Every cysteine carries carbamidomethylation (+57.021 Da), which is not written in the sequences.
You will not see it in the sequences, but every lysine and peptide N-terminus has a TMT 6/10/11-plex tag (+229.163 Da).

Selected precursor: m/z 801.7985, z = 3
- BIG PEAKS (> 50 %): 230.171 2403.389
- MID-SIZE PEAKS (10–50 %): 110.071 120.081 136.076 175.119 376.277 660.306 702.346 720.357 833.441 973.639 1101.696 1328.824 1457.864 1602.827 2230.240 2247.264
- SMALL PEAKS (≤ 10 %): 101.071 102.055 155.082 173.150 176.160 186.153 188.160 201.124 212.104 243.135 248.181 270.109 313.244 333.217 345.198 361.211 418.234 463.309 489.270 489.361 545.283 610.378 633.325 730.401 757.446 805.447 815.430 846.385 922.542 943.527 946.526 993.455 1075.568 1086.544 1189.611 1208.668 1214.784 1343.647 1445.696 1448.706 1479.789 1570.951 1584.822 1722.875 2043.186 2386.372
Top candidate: MGAGSSIIENLQSQLKLR (prob. 99%)
Formula: C98[13C]8H185N27[15N]2O31S; Intensity explained: 50%; Bond coverage: 12 of 17; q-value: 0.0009; Residues the ladder does not order: G4-S5, S13-L17
Annotated peaks:
101.071  Imm-Q
102.055  Imm-E
175.119  y1
230.171  whole tag
333.217  a1
361.211  b1
418.234  b2
489.270  b3
633.325  b5
702.346  b6-H2O
720.357  b6
805.447  a7
815.430  b7-H2O
833.441  b7
946.526  b8
973.639  y6
1075.568  b9
1101.696  y7
1189.611  b10
1214.784  y8
1328.824  y9
1457.864  y10
1570.951  y11
2043.186  y17
2403.389  p

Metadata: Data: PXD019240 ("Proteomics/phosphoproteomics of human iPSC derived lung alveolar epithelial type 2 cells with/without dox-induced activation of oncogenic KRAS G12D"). The sample comes from Homo sapiens. Experimental condition: strain: iPSC line with NKX2-1 GFP and SFTPC tdTomato reporters; material: iPSC-derived alveolar epithelial type 2 cells; genotype: doxycycline-inducible KRAS G12D in AAVS1; extract: whole proteome; tmt mix: doxycycline vs vehicle. The digestion used trypsin. Acquisition instrument: Q Exactive HF-X. Multiply charged fragments may be listed at their singly charged m/z, since the data were charge-deconvoluted.